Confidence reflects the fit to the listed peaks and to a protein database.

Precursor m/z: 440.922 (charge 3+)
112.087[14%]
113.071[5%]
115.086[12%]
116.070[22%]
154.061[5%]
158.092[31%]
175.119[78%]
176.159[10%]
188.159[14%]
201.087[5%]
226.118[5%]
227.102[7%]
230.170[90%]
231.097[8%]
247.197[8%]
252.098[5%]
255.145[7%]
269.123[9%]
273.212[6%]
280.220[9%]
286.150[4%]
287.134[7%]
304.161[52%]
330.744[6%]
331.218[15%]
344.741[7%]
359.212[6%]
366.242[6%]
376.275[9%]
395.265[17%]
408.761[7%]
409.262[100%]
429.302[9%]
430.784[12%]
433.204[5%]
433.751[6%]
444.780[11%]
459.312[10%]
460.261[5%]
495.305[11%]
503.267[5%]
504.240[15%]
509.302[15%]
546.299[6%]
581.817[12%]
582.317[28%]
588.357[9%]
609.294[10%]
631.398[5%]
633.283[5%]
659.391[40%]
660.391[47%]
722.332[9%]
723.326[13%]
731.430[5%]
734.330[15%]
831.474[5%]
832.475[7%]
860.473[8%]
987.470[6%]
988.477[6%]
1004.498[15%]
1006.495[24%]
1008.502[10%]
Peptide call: [TMT6plex]-K[TMT6plex]TEAEER
Est. probability: 99%
Alternatives: none
Matched intensity: 46%
Cleavages seen: 6 of 6
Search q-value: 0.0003
Measured neutral mass: 1319.744 Da
Order not fixed by the main ion series: none
Interpreted peaks:
112.087[14%] (Imm-R-NH3)
113.071[5%] (unknown)
115.086[12%] (unknown)
116.070[22%] (unknown)
154.061[5%] (unknown)
158.092[31%] (y1-NH3)
175.119[78%] (y1)
176.159[10%] (unknown)
188.159[14%] (unknown)
201.087[5%] (unknown)
226.118[5%] (unknown)
227.102[7%] (unknown)
230.170[90%] (cleaved tag)
231.097[8%] (unknown)
247.197[8%] (unknown)
252.098[5%] (unknown)
255.145[7%] (unknown)
269.123[9%] (unknown)
273.212[6%] (unknown)
280.220[9%] (unknown)
286.150[4%] (y2-H2O)
287.134[7%] (y2-NH3)
304.161[52%] (y2)
330.744[6%] (unknown)
331.218[15%] (unknown)
344.741[7%] (b2++)
359.212[6%] (unknown)
366.242[6%] (unknown)
376.275[9%] (unknown)
395.265[17%] (unknown)
408.761[7%] (unknown)
409.262[100%] (b3++)
429.302[9%] (unknown)
430.784[12%] (unknown)
433.204[5%] (y3)
433.751[6%] (unknown)
444.780[11%] (b4++)
459.312[10%] (unknown)
460.261[5%] (unknown)
495.305[11%] (unknown)
503.267[5%] (unknown)
504.240[15%] (y4)
509.302[15%] (b5++)
546.299[6%] (unknown)
581.817[12%] (unknown)
582.317[28%] (unknown)
588.357[9%] (unknown)
609.294[10%] (unknown)
631.398[5%] (unknown)
633.283[5%] (y5)
659.391[40%] (unknown)
660.391[47%] (unknown)
722.332[9%] (unknown)
723.326[13%] (unknown)
731.430[5%] (unknown)
734.330[15%] (y6)
831.474[5%] (unknown)
832.475[7%] (unknown)
860.473[8%] (unknown)
987.470[6%] (unknown)
988.477[6%] (unknown)
1004.498[15%] (unknown)
1006.495[24%] (unknown)
1008.502[10%] (unknown)

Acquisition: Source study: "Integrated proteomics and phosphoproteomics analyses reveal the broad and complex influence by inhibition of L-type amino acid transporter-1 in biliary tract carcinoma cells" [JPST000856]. Source organism: Homo sapiens. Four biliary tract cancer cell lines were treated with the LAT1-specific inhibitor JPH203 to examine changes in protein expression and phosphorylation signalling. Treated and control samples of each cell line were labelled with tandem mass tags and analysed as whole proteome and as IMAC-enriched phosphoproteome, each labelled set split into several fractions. The sample: strain: KKU-213; material: biliary tract cancer cells; extract: whole proteome. Protein digestion was performed with trypsin. Source instrument: Q Exactive.